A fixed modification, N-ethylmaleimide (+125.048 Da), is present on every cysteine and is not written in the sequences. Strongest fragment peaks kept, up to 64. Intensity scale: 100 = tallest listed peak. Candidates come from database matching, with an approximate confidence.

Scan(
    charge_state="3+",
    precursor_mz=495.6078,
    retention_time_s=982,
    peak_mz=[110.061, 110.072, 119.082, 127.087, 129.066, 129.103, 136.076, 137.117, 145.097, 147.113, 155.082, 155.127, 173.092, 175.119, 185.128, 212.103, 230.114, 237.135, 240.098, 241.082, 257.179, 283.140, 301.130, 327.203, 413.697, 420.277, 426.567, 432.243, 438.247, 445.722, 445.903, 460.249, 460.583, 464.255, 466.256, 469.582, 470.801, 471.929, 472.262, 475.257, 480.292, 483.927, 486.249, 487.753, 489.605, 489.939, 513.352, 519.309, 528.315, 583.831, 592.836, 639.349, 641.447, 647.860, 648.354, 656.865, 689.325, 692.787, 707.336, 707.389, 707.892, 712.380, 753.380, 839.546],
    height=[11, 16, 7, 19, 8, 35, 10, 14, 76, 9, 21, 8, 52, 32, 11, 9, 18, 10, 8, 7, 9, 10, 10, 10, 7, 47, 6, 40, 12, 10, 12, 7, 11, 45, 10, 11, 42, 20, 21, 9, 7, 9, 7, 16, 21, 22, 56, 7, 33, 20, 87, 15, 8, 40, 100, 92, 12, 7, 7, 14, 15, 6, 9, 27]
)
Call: ATQEDTPTKPLKR
Estimated confidence: confident, 99%
Monoisotopic mass: 1483.7995 Da
Bond coverage: 9 of 12
Protein: Probable ATP-dependent RNA helicase Dbp45A (Dbp45A, Q07886)
Position in protein: 489-501
Species: Drosophila melanogaster
Residues the ladder does not order: P7-T8, P10-K12
Ions assigned: y1+ (175.119); y4+ (513.352); y4++ (257.179); y5+ (641.447); y7+ (839.546); y7++ (420.277); y8++ (470.801); y9++ (528.315); y10++ (592.836); y11++ (656.865); y11+++ (438.247); y12++ (707.389); y12+++ (471.929); b2+ (173.092); y9-H2O++ (519.309); y10-H2O++ (583.831); y11-H2O++ (647.860); y11-NH3++ (648.354); b2-H2O+ (155.082); b3-H2O+ (283.140); a2+ (145.097); prec-H2O+++ (489.605); internal TQ-H2O (212.103); internal TQ (230.114); internal PTK (327.203); y12+++ 13C (472.262); prec-H2O+++ 13C (489.939); y12++ 13C (707.892)

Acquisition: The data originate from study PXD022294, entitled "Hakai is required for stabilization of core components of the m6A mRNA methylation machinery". The sample under study is from Drosophila melanogaster. Sample details: strain: S2R+; material: cells; silac mix: Hakai knockdown (heavy) vs lacZ control knockdown (light), forward. Proteolysis: trypsin. Instrument: Q Exactive Plus; fragmentation: HCD.